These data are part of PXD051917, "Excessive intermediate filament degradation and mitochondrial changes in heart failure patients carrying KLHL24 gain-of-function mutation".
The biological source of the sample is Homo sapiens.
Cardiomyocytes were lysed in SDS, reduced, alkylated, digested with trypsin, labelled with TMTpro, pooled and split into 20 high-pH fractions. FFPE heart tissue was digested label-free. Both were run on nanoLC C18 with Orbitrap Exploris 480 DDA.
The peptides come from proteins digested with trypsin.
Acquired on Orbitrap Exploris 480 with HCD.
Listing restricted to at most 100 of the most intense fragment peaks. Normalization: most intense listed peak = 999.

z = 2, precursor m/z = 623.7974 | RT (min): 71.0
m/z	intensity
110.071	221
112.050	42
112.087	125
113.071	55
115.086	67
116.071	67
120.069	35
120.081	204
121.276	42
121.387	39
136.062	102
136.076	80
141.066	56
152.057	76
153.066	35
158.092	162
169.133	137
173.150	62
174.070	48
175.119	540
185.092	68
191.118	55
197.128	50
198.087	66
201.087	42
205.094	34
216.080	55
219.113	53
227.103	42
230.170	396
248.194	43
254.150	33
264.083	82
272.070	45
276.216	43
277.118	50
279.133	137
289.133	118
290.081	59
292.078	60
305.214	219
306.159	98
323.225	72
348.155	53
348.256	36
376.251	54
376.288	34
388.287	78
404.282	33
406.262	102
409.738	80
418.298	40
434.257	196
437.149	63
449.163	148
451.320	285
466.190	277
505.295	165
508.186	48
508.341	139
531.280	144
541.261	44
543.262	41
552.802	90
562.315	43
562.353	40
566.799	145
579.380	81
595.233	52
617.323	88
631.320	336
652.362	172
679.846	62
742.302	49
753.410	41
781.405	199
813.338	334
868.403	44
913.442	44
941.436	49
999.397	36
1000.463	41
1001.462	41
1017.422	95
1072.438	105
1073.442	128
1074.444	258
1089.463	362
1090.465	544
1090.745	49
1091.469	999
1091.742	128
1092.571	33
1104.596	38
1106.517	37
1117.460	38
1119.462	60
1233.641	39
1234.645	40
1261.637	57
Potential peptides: {"(tmtpro)-EAFEC(cam)MR": "firm"}
Modified residues: a TMTpro tag on the N-terminus and carbamidomethylation on C5
Formula: C46[13C]7H84N12[15N]2O16S2
Monoisotopic mass: 1245.5807 Da
Precursor mass error: -0.3 ppm
Bonds covered: 6 of 6
Protein match: Elongator complex protein 1 (ELP1, O95163)
Species: Homo sapiens
Neutral mass: 1245.580 Da
Order not fixed by the main ion series: none
Fragment ions: y(1) = 175.12; y(6) = 813.34; y(3) = 466.19; tag ion = 305.21; immonium F = 120.08; b(4) = 781.41; b(1) = 434.26; b(3) = 652.36; b(2) = 505.30; y(1)-NH3 = 158.09; y(3)-NH3 = 449.16; immonium R-NH3 = 112.09; y(2)-NH3 = 289.13; a(1) = 406.26; y(2) = 306.16; internal FEC(cam) = 437.15; internal AFE = 348.16; y(4) = 595.23; b(5) = 941.44; y(5) = 742.30; internal AFEC(cam) = 508.19; a(5) = 913.44; a(4) = 753.41